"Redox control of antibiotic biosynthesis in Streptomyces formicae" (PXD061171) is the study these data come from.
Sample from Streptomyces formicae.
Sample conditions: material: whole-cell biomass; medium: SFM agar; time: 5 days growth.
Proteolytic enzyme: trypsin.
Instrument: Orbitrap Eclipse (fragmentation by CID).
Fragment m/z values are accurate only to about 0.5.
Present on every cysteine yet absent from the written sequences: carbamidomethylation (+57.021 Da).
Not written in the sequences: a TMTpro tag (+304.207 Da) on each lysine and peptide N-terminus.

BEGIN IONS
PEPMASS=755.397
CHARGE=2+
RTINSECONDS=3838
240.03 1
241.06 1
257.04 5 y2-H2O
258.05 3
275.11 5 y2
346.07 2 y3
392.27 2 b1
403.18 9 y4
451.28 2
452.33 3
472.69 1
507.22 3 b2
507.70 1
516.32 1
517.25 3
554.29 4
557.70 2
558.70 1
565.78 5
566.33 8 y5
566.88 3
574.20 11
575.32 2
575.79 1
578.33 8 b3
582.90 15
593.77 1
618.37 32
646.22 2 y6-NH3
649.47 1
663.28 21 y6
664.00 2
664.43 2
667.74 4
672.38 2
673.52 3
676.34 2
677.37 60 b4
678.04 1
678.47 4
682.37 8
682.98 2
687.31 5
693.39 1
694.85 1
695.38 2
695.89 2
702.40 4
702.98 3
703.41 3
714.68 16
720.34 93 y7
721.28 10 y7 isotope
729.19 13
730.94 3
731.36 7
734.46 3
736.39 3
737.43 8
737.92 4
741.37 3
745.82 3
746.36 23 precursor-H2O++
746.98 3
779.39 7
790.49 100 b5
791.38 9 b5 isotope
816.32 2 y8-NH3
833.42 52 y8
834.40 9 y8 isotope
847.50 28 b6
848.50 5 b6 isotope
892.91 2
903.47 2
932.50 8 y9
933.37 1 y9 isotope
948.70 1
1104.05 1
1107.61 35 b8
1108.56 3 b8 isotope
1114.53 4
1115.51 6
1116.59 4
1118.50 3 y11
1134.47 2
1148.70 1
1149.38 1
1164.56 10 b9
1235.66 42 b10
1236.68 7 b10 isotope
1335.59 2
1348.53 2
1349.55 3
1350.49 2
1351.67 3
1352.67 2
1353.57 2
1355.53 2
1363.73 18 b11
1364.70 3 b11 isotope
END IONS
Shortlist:
* SDAVLGPYGAQQ: near certain
Mods: only the fixed ones
Chemical formula: C60[13C]7H105N15[15N]2O22
Explained intensity: 69%
Backbone bonds with an ion: 11 of 11
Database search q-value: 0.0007
Source protein: Uncharacterized protein (KY5_6407c, A0A291QJ05)
Taxon: Streptomyces formicae